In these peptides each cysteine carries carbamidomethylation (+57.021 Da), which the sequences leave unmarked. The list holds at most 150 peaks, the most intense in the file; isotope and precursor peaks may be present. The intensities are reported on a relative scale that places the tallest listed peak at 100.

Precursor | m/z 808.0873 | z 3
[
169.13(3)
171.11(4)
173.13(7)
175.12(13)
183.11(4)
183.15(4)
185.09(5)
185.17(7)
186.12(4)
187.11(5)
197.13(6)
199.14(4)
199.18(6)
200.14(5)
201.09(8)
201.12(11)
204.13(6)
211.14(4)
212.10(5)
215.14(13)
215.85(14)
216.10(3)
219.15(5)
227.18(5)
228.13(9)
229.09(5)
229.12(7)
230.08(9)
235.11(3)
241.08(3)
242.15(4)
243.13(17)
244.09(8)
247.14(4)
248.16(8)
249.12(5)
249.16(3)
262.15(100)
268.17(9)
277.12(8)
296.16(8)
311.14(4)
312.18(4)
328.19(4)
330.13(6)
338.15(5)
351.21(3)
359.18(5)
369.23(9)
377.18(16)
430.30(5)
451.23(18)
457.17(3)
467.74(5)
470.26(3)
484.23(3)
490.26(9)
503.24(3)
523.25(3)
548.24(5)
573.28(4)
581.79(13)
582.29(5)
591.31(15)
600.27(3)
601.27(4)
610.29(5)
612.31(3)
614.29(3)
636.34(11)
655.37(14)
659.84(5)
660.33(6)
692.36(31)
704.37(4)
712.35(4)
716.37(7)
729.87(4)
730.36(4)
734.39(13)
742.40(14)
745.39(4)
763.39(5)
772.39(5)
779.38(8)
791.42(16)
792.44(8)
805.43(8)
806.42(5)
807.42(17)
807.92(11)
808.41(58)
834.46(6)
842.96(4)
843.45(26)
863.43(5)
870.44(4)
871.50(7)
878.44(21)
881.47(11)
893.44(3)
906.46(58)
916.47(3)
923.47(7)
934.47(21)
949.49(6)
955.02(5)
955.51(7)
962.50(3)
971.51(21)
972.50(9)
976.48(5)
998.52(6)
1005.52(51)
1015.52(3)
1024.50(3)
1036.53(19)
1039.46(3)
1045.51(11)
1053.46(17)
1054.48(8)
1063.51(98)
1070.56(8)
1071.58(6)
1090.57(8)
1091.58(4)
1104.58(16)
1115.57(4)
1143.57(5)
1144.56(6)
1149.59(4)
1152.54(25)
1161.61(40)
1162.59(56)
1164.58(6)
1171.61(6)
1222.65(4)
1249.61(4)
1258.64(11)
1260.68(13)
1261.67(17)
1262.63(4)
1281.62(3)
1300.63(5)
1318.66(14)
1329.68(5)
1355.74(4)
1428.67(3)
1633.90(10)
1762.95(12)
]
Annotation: 175.12 [y1+], 262.15 [y2+], 377.18 [y3+], 490.26 [y4+], 591.31 [y5+], 296.16 [y5++], 692.36 [y6+], 791.42 [y7+], 906.46 [y8+], 1005.52 [y9+], 1104.58 [y10+], 1161.61 [y11+], 1260.68 [y12+], 201.09 [b2+], 338.15 [b3+], 451.23 [b4+], 734.39 [b7+], 805.43 [b8+], 934.47 [b9+], 467.74 [b9++], 1063.51 [b10+], 1162.59 [b11+], 581.79 [b11++], 1261.67 [b12+], 1318.66 [b13+], 659.84 [b13++], 916.47 [b18++], 359.18 [y3-H2O+], 716.37 [b7-H2O+], 1045.51 [b10-H2O+], 523.25 [b10-H2O++], 1144.56 [b11-H2O+], 1300.63 [b13-H2O+], 1115.57 [b22-H2O++], 171.11 [int VA], 173.13 [int VT-CO], 183.11 [int VT-H2O], 183.15 [int IP-CO], 185.09 [int PS], 187.11 [int SV], 197.13 [int TL-H2O], 199.14 [int VV], 201.12 [int VT], 211.14 [int IP], 215.14 [int TL], 229.12 [int EV], 328.19 [int EVV], 330.13 [int AEE]
First choice: EAHIPSVAEEVVGVVDVTTLN[Deamidated]SR [98%]
Modified residues: deamidation on N21; Precursor mass error: +0.6 ppm; Explained intensity: 51%; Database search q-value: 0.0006; From protein: Major vault protein (mvp, Q6P3L0); Protein positions: 261-283; Species: Danio rerio; Precursor neutral mass: 2421.240 Da

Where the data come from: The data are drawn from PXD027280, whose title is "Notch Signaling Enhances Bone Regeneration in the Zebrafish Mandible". The sample analysed here came from Danio rerio. Sample conditions: material: regenerating mandible tissue. Digestion enzyme: trypsin. The instrument used was Q Exactive HF. Peaks come from MaxQuant's processed lists, in which most multiply charged fragments are given as 1+.